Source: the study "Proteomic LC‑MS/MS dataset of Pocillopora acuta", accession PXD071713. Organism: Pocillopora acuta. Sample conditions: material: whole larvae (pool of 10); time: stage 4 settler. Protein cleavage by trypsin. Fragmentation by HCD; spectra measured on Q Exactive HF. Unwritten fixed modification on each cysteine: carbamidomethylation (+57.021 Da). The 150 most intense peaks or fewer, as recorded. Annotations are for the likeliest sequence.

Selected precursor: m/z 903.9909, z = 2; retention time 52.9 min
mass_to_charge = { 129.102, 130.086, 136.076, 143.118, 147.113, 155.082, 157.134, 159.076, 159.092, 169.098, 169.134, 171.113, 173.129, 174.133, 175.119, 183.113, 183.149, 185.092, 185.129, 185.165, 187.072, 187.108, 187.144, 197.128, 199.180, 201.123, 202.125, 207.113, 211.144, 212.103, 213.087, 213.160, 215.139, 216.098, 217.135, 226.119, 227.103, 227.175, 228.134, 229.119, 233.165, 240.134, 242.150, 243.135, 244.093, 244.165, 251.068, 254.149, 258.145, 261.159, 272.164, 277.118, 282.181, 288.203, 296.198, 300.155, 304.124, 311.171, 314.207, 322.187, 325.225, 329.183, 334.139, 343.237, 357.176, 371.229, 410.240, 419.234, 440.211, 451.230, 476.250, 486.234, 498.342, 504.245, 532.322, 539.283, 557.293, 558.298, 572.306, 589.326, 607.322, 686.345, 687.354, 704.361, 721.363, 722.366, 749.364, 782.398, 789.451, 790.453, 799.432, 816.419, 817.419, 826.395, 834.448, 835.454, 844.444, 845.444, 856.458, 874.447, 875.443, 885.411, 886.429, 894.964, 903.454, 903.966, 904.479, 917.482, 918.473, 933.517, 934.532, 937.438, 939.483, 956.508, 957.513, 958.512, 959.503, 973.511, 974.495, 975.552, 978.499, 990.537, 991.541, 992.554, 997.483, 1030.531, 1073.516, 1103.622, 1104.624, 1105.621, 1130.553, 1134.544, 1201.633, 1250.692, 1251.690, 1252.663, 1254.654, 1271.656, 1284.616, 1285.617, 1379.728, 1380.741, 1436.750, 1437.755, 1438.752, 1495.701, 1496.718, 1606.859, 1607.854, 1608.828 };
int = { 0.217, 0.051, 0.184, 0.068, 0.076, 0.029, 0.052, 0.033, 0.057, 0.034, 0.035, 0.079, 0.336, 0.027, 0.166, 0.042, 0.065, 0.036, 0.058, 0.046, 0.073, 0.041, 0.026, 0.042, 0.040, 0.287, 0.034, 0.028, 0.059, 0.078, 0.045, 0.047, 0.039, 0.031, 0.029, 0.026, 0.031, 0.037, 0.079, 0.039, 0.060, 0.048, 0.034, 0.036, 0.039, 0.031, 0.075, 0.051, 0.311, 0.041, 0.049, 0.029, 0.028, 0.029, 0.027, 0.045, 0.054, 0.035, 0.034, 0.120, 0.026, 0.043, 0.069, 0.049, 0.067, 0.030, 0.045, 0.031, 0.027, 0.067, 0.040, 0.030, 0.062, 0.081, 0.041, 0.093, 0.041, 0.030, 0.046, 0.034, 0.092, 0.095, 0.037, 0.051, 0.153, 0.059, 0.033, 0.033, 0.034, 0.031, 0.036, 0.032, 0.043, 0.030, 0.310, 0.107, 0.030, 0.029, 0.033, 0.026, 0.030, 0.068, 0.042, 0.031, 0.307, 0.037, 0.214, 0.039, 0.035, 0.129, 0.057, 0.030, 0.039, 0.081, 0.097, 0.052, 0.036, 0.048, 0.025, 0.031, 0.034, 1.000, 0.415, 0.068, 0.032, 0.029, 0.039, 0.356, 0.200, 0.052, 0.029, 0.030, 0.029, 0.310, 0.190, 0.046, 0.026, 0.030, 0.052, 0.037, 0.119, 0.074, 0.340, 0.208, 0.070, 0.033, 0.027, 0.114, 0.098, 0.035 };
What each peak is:
* 143.118 = GL-CO internal
* 159.076 = GE-CO internal
* 171.113 = GL internal
* 173.129 = a2
* 174.133 = a2 isotope
* 175.119 = y1
* 183.113 = b2-H2O
* 185.165 = VL-CO internal
* 187.072 = GE internal
* 201.123 = b2
* 202.125 = b2 isotope
* 213.160 = VL internal
* 228.134 = LN internal
* 229.119 = VE internal
* 233.165 = FI-CO internal
* 240.134 = b3-H2O
* 258.145 = b3
* 261.159 = FI internal
* 277.118 = EF internal
* 300.155 = LGE internal
* 322.187 = y2
* 334.139 = GEF internal
* 357.176 = GLGE internal
* 371.229 = b4
* 410.240 = b5-H2O
* 451.230 = y3
* 539.283 = b6-H2O
* 557.293 = b6
* 558.298 = b6 isotope
* 607.322 = y5
* 686.345 = b7-H2O
* 687.354 = b7-H2O isotope
* 704.361 = b7
* 721.363 = y6
* 722.366 = y6 isotope
* 799.432 = b8-H2O
* 817.419 = y7-NH3
* 834.448 = y7
* 835.454 = y7 isotope
* 856.458 = b9-H2O
* 933.517 = y8
* 973.511 = y9-NH3
* 990.537 = y9
* 991.541 = y9 isotope
* 1103.622 = y10
* 1104.624 = y10 isotope
* 1105.621 = y10 2nd isotope
* 1250.692 = y11
* 1251.690 = y11 isotope
* 1379.728 = y12
* 1380.741 = y12 isotope
* 1436.750 = y13
* 1437.755 = y13 isotope
* 1438.752 = y13 2nd isotope
* 1606.859 = y15
* 1607.854 = y15 isotope
Leading candidate: TVGLGEFIGVLNGVEFR
Posterior probability: 0.99
Mods: none
Elemental formula: C83H131N21O24
Monoisotopic mass: 1805.9676 Da
Error: -0.2 ppm
Matched intensity: 61%
Backbone bonds with an ion: 14 of 16
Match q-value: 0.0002
Observed mass: 1805.967 Da
Order not shown by the fragments: T1-V2, G13-V14